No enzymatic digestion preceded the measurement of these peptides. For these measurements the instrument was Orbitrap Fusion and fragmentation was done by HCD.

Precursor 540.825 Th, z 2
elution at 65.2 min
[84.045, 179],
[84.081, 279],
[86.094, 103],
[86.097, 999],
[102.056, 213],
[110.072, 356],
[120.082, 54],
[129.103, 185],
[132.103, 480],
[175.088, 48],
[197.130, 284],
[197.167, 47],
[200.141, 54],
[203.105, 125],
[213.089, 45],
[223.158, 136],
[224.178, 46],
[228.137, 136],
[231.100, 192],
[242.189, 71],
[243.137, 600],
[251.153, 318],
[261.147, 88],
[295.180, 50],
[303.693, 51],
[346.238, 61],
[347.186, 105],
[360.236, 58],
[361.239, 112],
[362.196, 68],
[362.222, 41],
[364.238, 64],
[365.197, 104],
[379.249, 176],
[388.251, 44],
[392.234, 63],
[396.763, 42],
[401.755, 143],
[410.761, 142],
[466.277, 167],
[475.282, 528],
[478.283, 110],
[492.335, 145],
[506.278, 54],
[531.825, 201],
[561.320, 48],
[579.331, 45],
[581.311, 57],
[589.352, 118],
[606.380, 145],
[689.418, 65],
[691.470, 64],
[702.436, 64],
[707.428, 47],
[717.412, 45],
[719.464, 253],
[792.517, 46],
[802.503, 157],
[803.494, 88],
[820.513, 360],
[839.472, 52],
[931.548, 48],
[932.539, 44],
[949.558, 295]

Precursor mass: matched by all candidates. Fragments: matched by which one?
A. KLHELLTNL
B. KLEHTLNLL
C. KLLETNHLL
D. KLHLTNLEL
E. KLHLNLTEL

E, KLHLNLTEL. Count the b and y ions that match: 7 for A, 5 for B, 5 for C, 11 for D and 15 for E.

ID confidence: 0.99
Annotation: imm. L/I at 86.097; y2-H2O at 243.137; y4 at 475.282; y1 at 132.103; b7 at 820.513; imm. H at 110.072; internal LH at 251.153; b8 at 949.558; imm. K-NH3 at 84.081; b6 at 719.464; imm. E at 102.056; parent-H2O²⁺ at 531.825; internal TE at 231.100; imm. E-H2O at 84.045; b3 at 379.249; b8-H2O²⁺ at 466.277; b7-H2O at 802.503; b5 at 606.380; b4 at 492.335; b7-H2O²⁺ at 401.755; b7²⁺ at 410.761; internal LN at 228.137; internal LH-CO at 223.158; internal TE-CO at 203.105; b5-NH3 at 589.352; b3-H2O at 361.239; internal LHLN at 478.283; internal HLN at 365.197; y2 at 261.147; b7-NH3 at 803.494; b2 at 242.189; y3 at 362.196; b6-NH3 at 702.436; a6 at 691.470; internal LHL at 364.238; b6²⁺ at 360.236; internal LN-CO at 200.141; y7 at 839.472; b5²⁺ at 303.693; b5-NH3²⁺ at 295.180; b8-H2O at 931.548; b2-H2O at 224.178; a7 at 792.517; internal TE-H2O at 213.089; b8-NH3 at 932.539; b3-NH3 at 362.222